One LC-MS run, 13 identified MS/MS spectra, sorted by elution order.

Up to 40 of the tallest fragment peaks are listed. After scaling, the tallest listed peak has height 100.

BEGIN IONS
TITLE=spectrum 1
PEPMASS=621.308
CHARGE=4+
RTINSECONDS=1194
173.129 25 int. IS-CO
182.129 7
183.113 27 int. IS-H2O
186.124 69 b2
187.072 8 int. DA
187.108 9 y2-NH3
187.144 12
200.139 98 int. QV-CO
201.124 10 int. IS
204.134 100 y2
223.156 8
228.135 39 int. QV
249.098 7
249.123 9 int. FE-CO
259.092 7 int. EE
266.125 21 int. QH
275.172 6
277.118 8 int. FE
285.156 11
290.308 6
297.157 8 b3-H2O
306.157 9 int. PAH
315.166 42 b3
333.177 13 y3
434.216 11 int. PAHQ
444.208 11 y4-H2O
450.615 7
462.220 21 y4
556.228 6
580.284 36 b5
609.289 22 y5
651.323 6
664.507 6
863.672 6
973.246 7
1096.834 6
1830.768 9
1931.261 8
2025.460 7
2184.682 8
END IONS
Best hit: GKEQHISIPAHQVDADFFEEGK, probability 0.90
Modifications: none
Share of listed intensity explained: 82%
Backbone bonds with an ion: 7 of 21
Stretches of unproven order: G1-K2, Q4-H5, I6-F17, G21-K22

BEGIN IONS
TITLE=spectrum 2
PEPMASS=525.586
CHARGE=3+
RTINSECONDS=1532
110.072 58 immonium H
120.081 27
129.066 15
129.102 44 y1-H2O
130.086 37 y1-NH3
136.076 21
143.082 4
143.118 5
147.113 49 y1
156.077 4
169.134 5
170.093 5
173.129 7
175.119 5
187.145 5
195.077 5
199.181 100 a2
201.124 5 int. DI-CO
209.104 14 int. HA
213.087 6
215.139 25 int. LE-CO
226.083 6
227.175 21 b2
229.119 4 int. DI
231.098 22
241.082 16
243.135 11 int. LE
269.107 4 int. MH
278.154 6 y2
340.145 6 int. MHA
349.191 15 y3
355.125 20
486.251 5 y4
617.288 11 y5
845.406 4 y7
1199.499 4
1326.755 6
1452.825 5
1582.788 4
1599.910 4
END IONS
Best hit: ILEENMDIMHAMK, probability 0.99
Modifications: none
Share of listed intensity explained: 68%
Backbone bonds with an ion: 7 of 12
Stretches of unproven order: E3-M6, D7-I8

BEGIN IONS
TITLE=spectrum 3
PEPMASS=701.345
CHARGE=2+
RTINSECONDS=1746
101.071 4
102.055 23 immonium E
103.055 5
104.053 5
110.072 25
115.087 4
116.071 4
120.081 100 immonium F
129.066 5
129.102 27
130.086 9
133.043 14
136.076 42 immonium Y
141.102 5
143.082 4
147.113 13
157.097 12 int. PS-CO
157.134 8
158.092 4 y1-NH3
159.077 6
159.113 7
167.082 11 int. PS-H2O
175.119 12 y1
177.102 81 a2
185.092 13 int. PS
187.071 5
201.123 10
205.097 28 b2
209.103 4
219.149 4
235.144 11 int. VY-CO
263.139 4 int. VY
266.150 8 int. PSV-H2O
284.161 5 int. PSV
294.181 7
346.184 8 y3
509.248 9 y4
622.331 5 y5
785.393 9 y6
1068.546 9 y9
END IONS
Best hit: GFEPSVYLYGNR, probability 0.99
Modifications: none
Share of listed intensity explained: 69%
Backbone bonds with an ion: 7 of 11
Stretches of unproven order: G1-F2, P4-V6, G10-N11

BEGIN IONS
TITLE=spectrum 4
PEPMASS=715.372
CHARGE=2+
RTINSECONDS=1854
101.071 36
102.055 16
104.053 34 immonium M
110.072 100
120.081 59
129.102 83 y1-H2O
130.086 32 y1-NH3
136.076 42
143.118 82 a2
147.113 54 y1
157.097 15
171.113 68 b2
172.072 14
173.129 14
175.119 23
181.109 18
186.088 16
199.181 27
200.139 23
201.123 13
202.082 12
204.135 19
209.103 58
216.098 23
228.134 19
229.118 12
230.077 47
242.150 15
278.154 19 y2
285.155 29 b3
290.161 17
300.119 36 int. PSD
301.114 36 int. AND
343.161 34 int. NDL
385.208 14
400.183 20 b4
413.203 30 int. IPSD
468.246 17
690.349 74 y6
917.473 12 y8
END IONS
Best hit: VANDLNIPSDLMK, probability 0.98
Modifications: none
Share of listed intensity explained: 49%
Backbone bonds with an ion: 7 of 12
Stretches of unproven order: V1-A2, N6-I7, P8-L11

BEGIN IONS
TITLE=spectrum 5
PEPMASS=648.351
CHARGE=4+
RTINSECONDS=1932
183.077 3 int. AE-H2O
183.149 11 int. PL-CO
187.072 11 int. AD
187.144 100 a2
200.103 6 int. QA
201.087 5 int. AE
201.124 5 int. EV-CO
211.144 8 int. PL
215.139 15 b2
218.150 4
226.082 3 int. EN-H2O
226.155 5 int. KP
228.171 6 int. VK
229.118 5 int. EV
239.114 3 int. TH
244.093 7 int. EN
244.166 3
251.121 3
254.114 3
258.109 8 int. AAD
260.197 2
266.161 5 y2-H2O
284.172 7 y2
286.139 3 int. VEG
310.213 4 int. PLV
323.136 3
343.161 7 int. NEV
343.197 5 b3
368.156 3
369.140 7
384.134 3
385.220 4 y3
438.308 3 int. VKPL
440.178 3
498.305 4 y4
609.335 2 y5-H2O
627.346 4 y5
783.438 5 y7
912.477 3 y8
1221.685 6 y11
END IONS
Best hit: TIQAADAENEVVKPLVEGVELTHK, probability 0.90
Modifications: none
Share of listed intensity explained: 88%
Backbone bonds with an ion: 9 of 23
Stretches of unproven order: T1-I2, A4-K13, P14-V16, G18-V19, H23-K24

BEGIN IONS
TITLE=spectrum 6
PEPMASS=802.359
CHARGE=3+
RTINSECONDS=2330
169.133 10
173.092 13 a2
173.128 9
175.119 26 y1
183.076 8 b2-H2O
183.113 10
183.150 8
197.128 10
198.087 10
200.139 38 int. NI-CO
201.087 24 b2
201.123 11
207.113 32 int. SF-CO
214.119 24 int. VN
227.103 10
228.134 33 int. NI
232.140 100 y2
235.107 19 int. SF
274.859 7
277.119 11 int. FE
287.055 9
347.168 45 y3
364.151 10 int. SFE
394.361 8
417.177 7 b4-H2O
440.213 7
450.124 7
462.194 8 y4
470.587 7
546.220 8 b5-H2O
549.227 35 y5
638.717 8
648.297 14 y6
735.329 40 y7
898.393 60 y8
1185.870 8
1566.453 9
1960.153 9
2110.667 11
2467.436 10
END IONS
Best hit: EASFELC[Carbamidomethyl]NTEVNIYSVSDDGR, probability 0.90
Modifications: carbamidomethylation on C7
Share of listed intensity explained: 76%
Backbone bonds with an ion: 9 of 20
Stretches of unproven order: E1-A2, S3-I13

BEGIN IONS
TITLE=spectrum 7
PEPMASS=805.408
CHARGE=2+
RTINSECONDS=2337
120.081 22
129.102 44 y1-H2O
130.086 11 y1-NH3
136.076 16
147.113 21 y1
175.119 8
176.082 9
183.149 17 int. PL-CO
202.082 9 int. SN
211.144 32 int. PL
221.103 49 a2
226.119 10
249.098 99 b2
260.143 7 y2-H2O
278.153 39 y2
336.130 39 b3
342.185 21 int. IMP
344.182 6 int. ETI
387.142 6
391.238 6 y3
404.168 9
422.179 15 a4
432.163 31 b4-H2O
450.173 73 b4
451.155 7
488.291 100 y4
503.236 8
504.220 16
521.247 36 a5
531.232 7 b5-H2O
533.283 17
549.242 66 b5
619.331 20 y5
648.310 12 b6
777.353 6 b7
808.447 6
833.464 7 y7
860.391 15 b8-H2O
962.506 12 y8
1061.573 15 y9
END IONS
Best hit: [Gln->pyro-Glu]-QHSNVVETIMPLMK, probability 0.99
Modifications: cyclisation to pyroglutamate on the N-terminus
Share of listed intensity explained: 86%
Backbone bonds with an ion: 11 of 13
Stretches of unproven order: Q1-H2, T8-I9

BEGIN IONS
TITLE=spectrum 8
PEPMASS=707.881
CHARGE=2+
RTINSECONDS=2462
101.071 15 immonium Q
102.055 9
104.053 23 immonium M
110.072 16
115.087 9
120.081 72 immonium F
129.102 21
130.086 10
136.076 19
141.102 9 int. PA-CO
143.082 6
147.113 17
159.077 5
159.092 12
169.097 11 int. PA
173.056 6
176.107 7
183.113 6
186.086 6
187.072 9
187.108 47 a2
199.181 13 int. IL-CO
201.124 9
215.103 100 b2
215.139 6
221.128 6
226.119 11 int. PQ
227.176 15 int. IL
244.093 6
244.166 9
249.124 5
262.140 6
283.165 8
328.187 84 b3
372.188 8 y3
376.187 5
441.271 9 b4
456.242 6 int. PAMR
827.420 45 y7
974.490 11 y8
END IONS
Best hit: DVILFPAMRPQQ, probability 0.90
Modifications: none
Share of listed intensity explained: 69%
Backbone bonds with an ion: 5 of 11
Stretches of unproven order: D1-V2, P6-R9, P10-Q12

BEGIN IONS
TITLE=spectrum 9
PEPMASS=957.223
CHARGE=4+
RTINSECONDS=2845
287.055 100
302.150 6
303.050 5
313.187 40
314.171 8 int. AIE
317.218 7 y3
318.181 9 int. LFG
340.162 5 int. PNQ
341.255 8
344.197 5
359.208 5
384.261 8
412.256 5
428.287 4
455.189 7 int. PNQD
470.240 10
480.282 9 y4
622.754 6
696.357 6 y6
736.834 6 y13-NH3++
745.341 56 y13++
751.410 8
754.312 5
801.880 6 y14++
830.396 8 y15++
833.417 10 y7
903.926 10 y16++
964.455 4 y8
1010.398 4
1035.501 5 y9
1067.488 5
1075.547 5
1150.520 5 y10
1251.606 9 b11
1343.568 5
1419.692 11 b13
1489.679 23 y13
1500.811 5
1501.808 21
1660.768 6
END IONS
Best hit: LAAIEAEWHTEPAPAAFTLFGLPNQDAMHTDYAVK, probability 0.90
Modifications: none
Share of listed intensity explained: 44%
Backbone bonds with an ion: 13 of 34
Stretches of unproven order: L1-E11, P12-A13, P14-L19, P23-Q25, T30-D31, A33-K35

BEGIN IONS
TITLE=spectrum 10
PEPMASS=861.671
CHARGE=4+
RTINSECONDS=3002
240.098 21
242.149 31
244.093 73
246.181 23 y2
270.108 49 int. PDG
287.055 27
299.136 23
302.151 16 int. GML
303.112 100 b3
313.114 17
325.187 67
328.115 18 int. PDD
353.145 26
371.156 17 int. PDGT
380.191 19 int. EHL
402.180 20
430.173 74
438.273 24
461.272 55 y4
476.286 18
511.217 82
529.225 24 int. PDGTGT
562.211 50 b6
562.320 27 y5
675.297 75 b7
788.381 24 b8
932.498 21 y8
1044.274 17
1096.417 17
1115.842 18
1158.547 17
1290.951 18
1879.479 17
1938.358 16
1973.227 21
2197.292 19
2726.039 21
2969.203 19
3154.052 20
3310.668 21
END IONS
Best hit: AC[Carbamidomethyl]AAGMLLQTIPDGTGTPDDFEHLEQLTNTVK, probability 0.90
Modifications: carbamidomethylation on C2
Share of listed intensity explained: 41%
Backbone bonds with an ion: 8 of 31
Stretches of unproven order: A1-A3, A4-M6, Q9-L24, E25-L27, N29-T30, V31-K32

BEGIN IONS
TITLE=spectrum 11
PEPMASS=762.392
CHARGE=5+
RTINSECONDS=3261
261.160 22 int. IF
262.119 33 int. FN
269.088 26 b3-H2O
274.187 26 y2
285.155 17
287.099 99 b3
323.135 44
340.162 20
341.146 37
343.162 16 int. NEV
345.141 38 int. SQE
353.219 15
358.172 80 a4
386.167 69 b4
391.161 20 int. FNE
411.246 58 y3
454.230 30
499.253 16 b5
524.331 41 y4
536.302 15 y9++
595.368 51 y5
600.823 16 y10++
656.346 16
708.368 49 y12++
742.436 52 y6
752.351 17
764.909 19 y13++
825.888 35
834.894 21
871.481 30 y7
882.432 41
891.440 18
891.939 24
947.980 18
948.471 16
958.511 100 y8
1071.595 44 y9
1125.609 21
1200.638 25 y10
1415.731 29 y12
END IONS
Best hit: GDNVIFNEVSPRPHDTGMVTLISQELSEFALHVR, probability 0.90
Modifications: none
Share of listed intensity explained: 71%
Backbone bonds with an ion: 14 of 33
Stretches of unproven order: G1-N3, F6-L21, S23-Q24, V33-R34

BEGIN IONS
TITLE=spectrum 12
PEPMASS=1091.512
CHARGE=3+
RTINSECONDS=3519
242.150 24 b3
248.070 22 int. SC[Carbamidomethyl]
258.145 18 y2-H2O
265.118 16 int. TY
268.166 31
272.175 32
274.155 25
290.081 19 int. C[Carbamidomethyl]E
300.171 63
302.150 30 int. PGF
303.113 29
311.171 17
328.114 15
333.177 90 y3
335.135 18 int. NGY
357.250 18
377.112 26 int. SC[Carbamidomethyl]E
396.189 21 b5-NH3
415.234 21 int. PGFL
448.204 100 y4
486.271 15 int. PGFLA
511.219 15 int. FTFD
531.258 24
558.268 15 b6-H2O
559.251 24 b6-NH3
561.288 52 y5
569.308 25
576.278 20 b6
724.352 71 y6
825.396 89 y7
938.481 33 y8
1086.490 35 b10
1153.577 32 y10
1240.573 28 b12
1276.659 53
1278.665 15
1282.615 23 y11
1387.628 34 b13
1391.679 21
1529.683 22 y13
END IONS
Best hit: LGANGYFTFDPGFLATASC[Carbamidomethyl]ESQITYIDGEK, probability 0.90
Modifications: carbamidomethylation on C19
Share of listed intensity explained: 71%
Backbone bonds with an ion: 14 of 29
Stretches of unproven order: L1-A3, N4-Y6, F7-D10, P11-G12, L14-A17, S18-C19, S21-Q22, G28-K30

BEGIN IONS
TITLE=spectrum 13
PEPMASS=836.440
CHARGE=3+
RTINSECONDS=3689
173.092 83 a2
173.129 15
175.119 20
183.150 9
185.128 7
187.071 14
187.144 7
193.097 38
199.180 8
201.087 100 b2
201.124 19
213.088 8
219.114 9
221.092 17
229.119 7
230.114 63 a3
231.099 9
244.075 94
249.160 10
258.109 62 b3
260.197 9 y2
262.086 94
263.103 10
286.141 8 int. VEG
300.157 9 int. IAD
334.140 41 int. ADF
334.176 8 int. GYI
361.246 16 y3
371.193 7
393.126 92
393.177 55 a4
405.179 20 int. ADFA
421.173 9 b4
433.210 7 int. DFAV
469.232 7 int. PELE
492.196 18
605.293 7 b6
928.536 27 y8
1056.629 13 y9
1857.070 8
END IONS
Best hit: AEGYIADFAVEGEVKPELEVTLK, probability 0.90
Modifications: none
Share of listed intensity explained: 51%
Backbone bonds with an ion: 8 of 22
Stretches of unproven order: A1-E2, I5-A6, D7-V14, P16-V20, L22-K23

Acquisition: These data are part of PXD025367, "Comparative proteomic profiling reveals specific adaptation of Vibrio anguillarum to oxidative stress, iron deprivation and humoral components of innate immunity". Sample: Vibrio anguillarum. Cleavage enzyme: trypsin. How were the spectra acquired? On Q Exactive, using HCD.